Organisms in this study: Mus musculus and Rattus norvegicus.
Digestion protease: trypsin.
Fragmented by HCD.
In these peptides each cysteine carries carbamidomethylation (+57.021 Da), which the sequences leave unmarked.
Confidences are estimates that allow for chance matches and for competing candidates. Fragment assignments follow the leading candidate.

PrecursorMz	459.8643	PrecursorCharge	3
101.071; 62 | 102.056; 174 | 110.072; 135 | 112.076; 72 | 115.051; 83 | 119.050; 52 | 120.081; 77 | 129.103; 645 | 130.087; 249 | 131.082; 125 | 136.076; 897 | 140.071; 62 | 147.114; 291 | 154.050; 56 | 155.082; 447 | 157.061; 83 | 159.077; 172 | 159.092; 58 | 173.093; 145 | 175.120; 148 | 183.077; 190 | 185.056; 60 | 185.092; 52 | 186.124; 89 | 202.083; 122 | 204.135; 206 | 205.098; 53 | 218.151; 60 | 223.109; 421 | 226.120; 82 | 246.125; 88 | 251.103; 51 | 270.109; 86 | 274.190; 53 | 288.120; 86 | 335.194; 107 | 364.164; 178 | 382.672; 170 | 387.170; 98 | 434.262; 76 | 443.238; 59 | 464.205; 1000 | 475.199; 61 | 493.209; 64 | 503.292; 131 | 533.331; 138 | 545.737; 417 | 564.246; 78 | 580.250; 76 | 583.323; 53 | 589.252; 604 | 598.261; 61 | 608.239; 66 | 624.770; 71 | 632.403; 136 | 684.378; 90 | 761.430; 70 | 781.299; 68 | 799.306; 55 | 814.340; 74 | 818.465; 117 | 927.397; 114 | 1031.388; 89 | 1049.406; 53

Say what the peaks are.
- y1, 147.114
- y2, 204.135
- y3, 364.164
- y4, 493.209
- y5, 608.239
- y6++, 382.672
- y7, 927.397
- y7++, 464.205
- y8++, 545.737
- y9++, 589.252
- y10++, 624.770
- b3, 288.120
- y1-H2O, 129.103
- y1-NH3, 130.087
- y2-H2O, 186.124
- y4-H2O, 475.199
- y9-H2O++, 580.250
- b2-H2O, 183.077
- b3-H2O, 270.109
- a1, 102.056
- a2, 173.093
- SY-CO internal, 223.109
- SY internal, 251.103
- YRDE internal, 564.246
- YYRD internal, 598.261
- imm. Y, 136.076

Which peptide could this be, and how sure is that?
EASYYRDECGK
Posterior probability: 99%
Apparently also in the isolation window: TGEVVVTSK [z=2] - b2 159.077, y3 335.194, y4 434.262, y5 533.331, y6 632.403, y8 818.465